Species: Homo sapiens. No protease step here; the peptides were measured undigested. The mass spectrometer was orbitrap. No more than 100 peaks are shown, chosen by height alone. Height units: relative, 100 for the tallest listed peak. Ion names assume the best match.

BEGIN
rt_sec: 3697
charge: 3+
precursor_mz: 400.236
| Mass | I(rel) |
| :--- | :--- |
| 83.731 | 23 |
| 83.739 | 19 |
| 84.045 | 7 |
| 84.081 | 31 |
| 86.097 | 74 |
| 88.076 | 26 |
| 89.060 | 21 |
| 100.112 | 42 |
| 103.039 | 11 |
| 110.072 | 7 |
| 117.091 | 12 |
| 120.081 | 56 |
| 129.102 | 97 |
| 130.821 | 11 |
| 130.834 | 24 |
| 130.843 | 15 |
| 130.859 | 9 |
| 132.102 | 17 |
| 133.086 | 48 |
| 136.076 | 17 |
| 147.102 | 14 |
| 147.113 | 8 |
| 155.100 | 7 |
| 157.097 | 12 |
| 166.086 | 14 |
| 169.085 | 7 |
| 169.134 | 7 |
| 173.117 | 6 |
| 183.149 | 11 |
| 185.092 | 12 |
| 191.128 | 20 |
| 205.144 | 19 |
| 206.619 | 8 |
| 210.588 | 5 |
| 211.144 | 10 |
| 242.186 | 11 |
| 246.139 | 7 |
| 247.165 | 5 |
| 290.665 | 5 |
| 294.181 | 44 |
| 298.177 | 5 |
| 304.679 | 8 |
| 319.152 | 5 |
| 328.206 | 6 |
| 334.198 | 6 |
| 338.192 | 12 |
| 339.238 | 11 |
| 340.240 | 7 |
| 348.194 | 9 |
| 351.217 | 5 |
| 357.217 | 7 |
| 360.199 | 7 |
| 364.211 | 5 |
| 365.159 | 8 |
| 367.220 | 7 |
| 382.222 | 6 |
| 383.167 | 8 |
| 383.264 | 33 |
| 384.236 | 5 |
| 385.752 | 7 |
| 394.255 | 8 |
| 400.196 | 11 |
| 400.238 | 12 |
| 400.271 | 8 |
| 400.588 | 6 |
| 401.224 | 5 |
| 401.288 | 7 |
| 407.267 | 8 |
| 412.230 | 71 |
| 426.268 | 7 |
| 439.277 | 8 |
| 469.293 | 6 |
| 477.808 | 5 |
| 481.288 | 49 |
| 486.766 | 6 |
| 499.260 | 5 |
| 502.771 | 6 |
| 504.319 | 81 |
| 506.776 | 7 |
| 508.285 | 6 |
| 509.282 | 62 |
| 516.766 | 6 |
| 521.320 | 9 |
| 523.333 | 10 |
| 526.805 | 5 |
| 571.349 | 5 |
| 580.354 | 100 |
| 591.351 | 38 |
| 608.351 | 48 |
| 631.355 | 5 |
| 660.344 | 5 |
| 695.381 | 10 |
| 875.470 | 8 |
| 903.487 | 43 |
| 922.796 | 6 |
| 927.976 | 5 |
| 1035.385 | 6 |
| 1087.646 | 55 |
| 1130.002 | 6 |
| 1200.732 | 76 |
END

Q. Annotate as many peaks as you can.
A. 580.354 a6; 504.319 y4; 86.097 imm L/I; 412.230 b4; 509.282 b5; 120.081 imm F; 481.288 a5; 608.351 b6; 294.181 y2; 591.351 y5; 84.081 imm K-NH3; 166.086 y1; 157.097 a2; 400.238 precursor+++; 185.092 b2; 339.238 internal PLK; 695.381 b7; 348.194 b7++; 521.320 internal PRAPV; 304.679 b6++; 206.619 b4++; 407.267 y3; 426.268 internal SPLK; 246.139 b5-H2O++; 298.177 internal SPL; 384.236 a4

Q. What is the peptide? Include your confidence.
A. SPRAPVSPLKF
Certainty: almost certain

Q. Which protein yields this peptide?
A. Ribosomal protein S6 kinase beta-2 (RPS6KB2, Q9UBS0), residues 417 to 427.

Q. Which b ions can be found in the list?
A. b2, b4, b5, b6 and b7.

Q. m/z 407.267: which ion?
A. The ion observed at m/z 407.267 is y3. It represents the last 3 residues (LKF), charge 1+.

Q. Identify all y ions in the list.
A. y1, y2, y3, y4 and y5.